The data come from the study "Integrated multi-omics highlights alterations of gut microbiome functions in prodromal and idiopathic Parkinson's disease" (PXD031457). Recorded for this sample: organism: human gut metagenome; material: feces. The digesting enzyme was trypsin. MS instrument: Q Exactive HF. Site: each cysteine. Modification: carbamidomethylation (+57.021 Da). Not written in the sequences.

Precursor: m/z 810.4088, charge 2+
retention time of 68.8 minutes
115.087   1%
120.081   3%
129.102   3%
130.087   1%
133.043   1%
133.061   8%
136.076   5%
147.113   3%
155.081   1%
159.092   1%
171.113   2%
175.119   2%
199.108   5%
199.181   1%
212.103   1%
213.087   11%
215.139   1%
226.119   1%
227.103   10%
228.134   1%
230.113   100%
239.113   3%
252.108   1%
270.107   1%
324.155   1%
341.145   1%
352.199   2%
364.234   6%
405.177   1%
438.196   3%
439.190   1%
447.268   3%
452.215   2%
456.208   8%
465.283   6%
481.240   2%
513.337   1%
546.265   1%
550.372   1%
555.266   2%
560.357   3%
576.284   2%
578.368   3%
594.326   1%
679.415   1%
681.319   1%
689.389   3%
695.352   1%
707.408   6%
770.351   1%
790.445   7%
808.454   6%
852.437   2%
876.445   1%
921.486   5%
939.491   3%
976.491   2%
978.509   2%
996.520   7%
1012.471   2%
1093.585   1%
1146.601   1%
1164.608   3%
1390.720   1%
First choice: ILHTLETMGPAPEPN (0.99)
PTMs: none | Elemental formula: C71H114N18O23S | Theoretical neutral mass: 1618.8025 Da | Cleavages seen: 10 of 14 | Observed mass: 1618.803 Da
Peak annotations:
y1 133.06
y2 230.11
y4 456.21
y7 681.32
b3 364.23
b4 465.28
b5 578.37
b6 707.41
b7 808.45
b8 939.49
b9 996.52
b11 1164.61
y2-H2O 212.10
y2-NH3 213.09
y3-H2O 341.15
y4-H2O 438.20
b4-H2O 447.27
b5-H2O 560.36
b6-H2O 689.39
b7-H2O 790.45
b8-H2O 921.49
b9-H2O 978.51
b11-H2O 1146.60
a2 199.18
a5 550.37
a6 679.42
internal-GP 155.08
internal-PE-CO 199.11
internal-TL 215.14
internal-GPA 226.12
internal-PE 227.10
internal-HT 239.11
internal-PEP 324.16
internal-LHT 352.20
internal-HTLE 481.24